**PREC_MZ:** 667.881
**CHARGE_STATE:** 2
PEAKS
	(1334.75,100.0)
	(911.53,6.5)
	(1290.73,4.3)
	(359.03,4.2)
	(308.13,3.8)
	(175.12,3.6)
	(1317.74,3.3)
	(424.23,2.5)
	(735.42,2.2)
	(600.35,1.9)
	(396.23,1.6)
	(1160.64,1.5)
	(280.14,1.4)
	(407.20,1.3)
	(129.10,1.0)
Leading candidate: RN(-nh3)AVPITPTLNR (prob. 0.40)
Precursor neutral mass: 1333.747 Da
Fragment annotation: y1 = 175.12, b3-NH3 = 308.13, a4 = 396.23, b4-NH3 = 407.20, b4 = 424.23, y5 = 600.35, b7 = 735.42, y8 = 911.53, b11 = 1160.64, precursor = 1334.75

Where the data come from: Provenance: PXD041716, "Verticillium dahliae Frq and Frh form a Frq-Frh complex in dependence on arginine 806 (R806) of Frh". The sample was obtained from Verticillium dahliae JR2. The proteins underwent trypsin digestion. Analysis was carried out on Q Exactive HF. These are deconvoluted peaks, so an ion of higher charge, the precursor included, can appear at its 1+ m/z.